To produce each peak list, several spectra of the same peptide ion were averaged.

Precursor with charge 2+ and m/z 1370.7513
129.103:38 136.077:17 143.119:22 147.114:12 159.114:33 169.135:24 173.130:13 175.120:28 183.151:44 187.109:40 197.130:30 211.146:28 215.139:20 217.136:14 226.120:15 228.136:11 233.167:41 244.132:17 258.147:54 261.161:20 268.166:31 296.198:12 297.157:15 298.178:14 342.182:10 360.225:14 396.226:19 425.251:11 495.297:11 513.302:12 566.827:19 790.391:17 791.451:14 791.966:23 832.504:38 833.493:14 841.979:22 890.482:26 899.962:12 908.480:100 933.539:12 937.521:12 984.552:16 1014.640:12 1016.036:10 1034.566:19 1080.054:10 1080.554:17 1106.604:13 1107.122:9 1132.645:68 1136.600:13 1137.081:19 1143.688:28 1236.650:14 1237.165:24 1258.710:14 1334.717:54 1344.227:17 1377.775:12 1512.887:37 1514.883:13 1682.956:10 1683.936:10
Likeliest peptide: SVAVGVM[+15.9949]LGIDPAQKDPLTPYLVNVK
Assignment confidence: 90%
Could also be: none
Mods: oxidation on M7 | Chemical formula: C124H206N30O37S | Explained intensity: 33% | Residues the ladder does not order: S1-V2, V4-V6, M7-L8, G9-D11, P12-A13, Q14-K15, P17-L18, P20-V23, N24-V25
Explained peaks: 147.11 = y1, 360.23 = y3, 832.50 = y7, 933.54 = y8, 1143.69 = y10, 1258.71 = y11, 1514.88 = y13, 1682.96 = y15, 841.98 = y15²⁺, 984.55 = y18²⁺, 187.11 = b2, 258.15 = b3, 513.30 = b6, 129.10 = y1-H2O, 890.48 = y16-H2O²⁺, 396.23 = b5-H2O, 495.30 = b6-H2O, 159.11 = a2, 228.14 = internal AVG, 297.16 = internal PAQ, 425.25 = internal PAQK, 136.08 = immonium Y, 1683.94 = y15 iso1

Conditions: Sampled organism(s): Escherichia coli. Peptide fragmentation: HCD.